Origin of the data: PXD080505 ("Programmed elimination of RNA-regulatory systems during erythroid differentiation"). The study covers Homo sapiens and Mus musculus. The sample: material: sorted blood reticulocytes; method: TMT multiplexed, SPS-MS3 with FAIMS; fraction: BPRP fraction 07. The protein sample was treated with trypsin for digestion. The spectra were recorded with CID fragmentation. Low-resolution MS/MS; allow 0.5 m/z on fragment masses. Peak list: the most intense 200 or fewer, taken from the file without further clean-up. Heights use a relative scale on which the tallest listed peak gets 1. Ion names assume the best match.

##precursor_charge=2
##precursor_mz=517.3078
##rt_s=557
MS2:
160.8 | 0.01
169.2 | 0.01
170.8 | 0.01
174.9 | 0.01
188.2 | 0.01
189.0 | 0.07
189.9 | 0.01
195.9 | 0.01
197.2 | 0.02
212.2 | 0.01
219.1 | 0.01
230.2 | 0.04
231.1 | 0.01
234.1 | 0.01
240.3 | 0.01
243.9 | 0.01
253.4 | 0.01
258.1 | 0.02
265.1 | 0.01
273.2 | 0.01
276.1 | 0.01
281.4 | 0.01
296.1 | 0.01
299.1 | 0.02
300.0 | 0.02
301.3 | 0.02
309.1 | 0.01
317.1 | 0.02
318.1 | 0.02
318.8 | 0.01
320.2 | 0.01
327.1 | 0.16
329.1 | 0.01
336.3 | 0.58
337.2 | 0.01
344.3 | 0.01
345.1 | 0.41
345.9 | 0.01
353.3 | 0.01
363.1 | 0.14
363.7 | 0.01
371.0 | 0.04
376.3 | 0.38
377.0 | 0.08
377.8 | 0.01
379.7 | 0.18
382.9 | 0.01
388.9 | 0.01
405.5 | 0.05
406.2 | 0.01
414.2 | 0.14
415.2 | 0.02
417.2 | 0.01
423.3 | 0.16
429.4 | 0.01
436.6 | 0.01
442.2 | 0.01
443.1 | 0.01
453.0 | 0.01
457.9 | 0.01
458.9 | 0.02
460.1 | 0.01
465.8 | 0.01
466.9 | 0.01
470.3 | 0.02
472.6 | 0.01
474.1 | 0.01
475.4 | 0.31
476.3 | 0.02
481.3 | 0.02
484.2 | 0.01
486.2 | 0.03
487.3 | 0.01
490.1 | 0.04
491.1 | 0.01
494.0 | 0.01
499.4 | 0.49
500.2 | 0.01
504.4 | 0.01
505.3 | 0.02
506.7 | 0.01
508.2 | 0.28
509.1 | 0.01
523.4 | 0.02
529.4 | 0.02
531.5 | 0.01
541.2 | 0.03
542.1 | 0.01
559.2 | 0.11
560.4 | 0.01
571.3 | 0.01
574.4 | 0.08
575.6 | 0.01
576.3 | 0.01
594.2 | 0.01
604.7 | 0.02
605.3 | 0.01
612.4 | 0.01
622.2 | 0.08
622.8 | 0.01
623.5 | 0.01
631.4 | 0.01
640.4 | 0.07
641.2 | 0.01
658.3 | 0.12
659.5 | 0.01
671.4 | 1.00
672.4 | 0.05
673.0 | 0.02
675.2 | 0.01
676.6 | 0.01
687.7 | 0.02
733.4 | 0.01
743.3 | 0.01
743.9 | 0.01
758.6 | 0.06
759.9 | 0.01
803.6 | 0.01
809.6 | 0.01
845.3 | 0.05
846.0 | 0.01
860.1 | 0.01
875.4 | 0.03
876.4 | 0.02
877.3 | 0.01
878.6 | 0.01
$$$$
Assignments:
y1 376.3
y2 475.4
y3 574.4
y4 671.4
y4^2 336.3
y5 758.6
y5^2 379.7
y6^2 423.3
b2 189.0
b4 363.1
b6 559.2
b7 658.3
y6-18^2 414.2
b3-18 258.1
b4-18 345.1
b6-18 541.2
b7-18 640.4
parent-18^2 508.2
y2+i 476.3
b6-18+i 542.1
b6+i 560.4
b7+i 659.5
y4+i 672.4
What it could be:
- TSSSPVVK(tmt), 99%
Modified residues: a TMT 6/10/11-plex tag on K8 | Calculated mass: 1032.6018 Da | Precursor error: -0.7 ppm | Cleavages seen: 6 of 7 | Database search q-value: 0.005 | Stretches of unproven order: T1-S2